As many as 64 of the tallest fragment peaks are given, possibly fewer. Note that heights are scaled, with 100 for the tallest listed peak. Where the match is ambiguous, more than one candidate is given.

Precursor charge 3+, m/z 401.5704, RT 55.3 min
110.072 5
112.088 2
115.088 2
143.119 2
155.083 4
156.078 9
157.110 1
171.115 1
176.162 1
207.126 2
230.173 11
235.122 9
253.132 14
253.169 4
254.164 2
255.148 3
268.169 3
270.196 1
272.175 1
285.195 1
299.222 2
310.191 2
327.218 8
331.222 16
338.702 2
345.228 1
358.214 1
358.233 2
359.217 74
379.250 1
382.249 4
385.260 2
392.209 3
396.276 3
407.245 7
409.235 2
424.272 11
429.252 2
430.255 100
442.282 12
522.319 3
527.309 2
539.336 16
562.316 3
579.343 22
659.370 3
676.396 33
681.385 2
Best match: [TMT6plex]-EAPPGLRPH (0.99)
Theoretical neutral mass: 1201.6770 Da; Cleavages seen: 8 of 8; Protein match: Cobalamin (Vitamin B12) biosynthesis CbiG protein (Dhaf_1299, B8G237); Observed mass: 1201.689 Da; Specificity: one end was not made by the enzyme; Residues the ladder does not order: none
Fragment annotation: 156.078 y1; 253.132 y2; 409.235 y3; 522.319 y4; 579.343 y5; 676.396 y6; 338.702 y6^2+; 359.217 b1; 430.255 b2; 527.309 b3; 681.385 b5; 235.122 y2-18; 392.209 y3-17; 562.316 y5-17; 659.370 y6-17; 331.222 a1; 143.119 internal GL-28; 155.083 internal PG; 171.115 internal GL; 254.164 internal RP; 268.169 internal PGL; 270.196 internal LR; 327.218 internal GLR; 424.272 internal PGLR; 110.072 Imm-H; 112.088 Imm-R-17; 230.173 intact tag

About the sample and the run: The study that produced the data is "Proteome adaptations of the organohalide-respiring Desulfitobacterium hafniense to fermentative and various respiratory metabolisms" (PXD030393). The sample is from Desulfitobacterium hafniense DCB-2. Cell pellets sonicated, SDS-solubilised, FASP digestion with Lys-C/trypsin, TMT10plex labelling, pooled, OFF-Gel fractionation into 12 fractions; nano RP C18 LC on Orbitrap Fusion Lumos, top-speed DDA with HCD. Conditions of this sample: strain: DCB-2; material: cells; extract: OFF-Gel peptide fraction; fraction: 10. Digest: trypsin. MS2 spectra: HCD, acquired on Orbitrap Fusion Lumos.